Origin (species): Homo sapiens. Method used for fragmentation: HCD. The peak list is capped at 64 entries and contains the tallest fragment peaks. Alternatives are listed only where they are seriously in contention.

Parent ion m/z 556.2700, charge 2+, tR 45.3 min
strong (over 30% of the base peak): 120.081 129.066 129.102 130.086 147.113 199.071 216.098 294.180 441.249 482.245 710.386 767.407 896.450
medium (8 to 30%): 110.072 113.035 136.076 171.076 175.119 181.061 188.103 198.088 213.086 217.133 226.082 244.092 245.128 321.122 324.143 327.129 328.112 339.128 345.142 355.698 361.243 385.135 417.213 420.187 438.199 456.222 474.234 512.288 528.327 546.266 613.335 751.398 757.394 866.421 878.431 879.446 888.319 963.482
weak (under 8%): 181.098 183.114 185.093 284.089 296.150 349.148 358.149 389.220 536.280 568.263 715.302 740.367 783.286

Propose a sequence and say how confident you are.
TNEGPTAFFK - good, 90%

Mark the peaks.
120.081 Imm-F, 216.098 b2, 767.407 y7, 710.386 y6, 147.113 y1, 129.102 y1-18, 441.249 y3, 130.086 y1-17, 294.180 y2, 199.071 b2-17, 896.450 y8, 512.288 y4, 328.112 b3-17, 244.092 internal NE, 345.142 b3, 226.082 internal NE-18, 613.335 y5, 198.088 b2-18, 188.103 a2, 385.135 b4-17, 327.129 b3-18, 417.213 internal PTAF, 355.698 y6^2+

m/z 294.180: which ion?
The peak at m/z 294.180 is y2: the last 2 residues (FK), charge 1+.

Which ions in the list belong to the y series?
y1, y2, y3, y4, y5, y6, y7 and y8.

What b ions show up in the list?
b2 and b3.